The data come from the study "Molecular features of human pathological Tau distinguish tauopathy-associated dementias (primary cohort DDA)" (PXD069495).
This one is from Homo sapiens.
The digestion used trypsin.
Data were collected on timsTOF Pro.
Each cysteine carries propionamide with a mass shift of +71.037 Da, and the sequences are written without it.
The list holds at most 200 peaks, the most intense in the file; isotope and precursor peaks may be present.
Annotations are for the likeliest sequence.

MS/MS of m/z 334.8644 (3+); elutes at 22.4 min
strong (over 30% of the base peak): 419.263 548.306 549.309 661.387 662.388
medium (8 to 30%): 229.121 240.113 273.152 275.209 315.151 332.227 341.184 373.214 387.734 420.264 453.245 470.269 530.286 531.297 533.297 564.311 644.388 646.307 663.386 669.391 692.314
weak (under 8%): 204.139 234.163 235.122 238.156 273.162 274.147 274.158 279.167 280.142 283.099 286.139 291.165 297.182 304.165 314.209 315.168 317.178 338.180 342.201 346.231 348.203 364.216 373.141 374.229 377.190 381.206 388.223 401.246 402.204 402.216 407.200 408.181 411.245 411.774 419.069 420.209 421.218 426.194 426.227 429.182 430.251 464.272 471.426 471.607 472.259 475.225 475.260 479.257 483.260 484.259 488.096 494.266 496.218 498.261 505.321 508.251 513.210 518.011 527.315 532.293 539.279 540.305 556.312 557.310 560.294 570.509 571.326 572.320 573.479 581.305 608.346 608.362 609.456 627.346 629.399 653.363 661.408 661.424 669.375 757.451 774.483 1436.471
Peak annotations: 548.31 is y5 | 661.39 is y6 | 662.39 is y6 isotope | 549.31 is y5 isotope | 419.26 is y4 | 275.21 is y2 | 420.26 is y4 isotope | 663.39 is y6 2nd isotope | 530.29 is y5-H2O | 332.23 is y3 | 229.12 is b2 | 387.73 is y7++ | 757.45 is y7-NH3 | 314.21 is a3 | 401.25 is y4-H2O | 774.48 is y7 | 653.36 is b6-H2O | 342.20 is b3
Assignment: LDLIESGKK
How sure: confident, 99%
PTMs: none | Precursor mass error: -4.3 ppm | Cleavages seen: 6 of 8 | Protein match: Aldehyde dehydrogenase 1A1 (ALDH1A1, P00352) | Measured neutral mass: 1001.571 Da | Order taken from the database: L1-D2